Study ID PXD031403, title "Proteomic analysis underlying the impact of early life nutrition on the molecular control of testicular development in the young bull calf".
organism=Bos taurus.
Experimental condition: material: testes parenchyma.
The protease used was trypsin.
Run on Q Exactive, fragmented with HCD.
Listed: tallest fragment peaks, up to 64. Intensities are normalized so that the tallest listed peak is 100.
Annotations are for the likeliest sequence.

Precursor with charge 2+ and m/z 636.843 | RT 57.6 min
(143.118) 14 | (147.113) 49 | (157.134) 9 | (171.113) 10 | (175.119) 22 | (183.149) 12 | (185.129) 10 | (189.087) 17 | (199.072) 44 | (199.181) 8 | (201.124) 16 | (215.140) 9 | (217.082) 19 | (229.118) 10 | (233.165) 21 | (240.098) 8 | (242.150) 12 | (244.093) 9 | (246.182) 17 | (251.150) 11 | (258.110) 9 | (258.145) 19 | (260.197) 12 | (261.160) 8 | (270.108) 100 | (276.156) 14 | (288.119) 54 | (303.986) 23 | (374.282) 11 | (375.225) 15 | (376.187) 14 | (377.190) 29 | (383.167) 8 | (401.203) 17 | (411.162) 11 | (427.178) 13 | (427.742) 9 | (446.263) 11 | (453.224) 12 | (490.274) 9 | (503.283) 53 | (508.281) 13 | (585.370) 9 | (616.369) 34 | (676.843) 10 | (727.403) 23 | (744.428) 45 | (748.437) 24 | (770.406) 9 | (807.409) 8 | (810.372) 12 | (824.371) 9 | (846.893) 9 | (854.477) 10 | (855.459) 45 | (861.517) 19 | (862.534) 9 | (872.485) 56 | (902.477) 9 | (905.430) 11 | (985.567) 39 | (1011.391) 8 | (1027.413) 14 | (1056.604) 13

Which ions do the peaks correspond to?
147.113 (y1 +K), 276.156 (y2 +E), 375.225 (y3 +V), 446.263 (y4 +A), 503.283 (y5 +G), 616.369 (y6 +L), 744.428 (y7 +Q), 872.485 (y8 +Q), 985.567 (y9 +L), 1056.604 (y10 +A), 217.082 (b2 +DT), 288.119 (b3 +A), 401.203 (b4 +L), 770.406 (b7 +QQL), 258.145 (y2-H2O), 727.403 (y7-NH3), 854.477 (y8-H2O), 855.459 (y8-NH3), 427.742 (y8-H2O^2), 199.072 (b2-H2O), 270.108 (b3-H2O), 189.087 (a2), 143.118 (internal-LG-CO), 157.134 (internal-AL-CO), 171.113 (internal-LG), 185.129 (internal-AL), 201.124 (internal-VE-CO), 229.118 (internal-VE), 242.150 (internal-LQ)

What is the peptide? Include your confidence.
  DTALQQLGAVEK [0.99]